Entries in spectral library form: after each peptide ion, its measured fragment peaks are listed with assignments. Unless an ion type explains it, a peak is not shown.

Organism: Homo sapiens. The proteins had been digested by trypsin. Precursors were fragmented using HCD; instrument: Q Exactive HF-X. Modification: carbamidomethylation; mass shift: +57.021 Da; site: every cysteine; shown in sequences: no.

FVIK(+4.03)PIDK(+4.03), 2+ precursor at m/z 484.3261
211.14	37	internal PI
213.16	17	internal VI
219.15	999	a2
246.21	108	internal IK(+4.03)
247.14	392	b2
248.15	66	y2-H2O
249.14	10	y2-NH3
266.17	214	y2
326.17	121	internal PID
343.26	36	internal IK(+4.03)P
360.23	33	b3
361.26	44	y6²⁺
379.25	21	y3
410.79	99	y7²⁺
458.29	135	y4-H2O
476.30	840	y4
589.40	26	b5
590.41	70	y5-H2O
608.42	272	y5
702.49	28	b6
703.50	59	y6-H2O
721.51	567	y6
817.52	39	b7
820.58	95	y7
Conf.: 99%

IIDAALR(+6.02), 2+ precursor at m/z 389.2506
201.12	14	internal ID-CO
227.18	53	b2
229.12	14	internal ID
258.11	83	internal DAA
277.20	66	y2-NH3
294.22	15	y2
342.20	13	b3
348.23	33	y3-NH3
365.26	37	y3
371.19	19	internal IDAA
436.30	380	y4
533.31	17	y5-H2O
534.30	36	y5-NH3
551.33	999	y5
664.41	320	y6
Conf.: 99%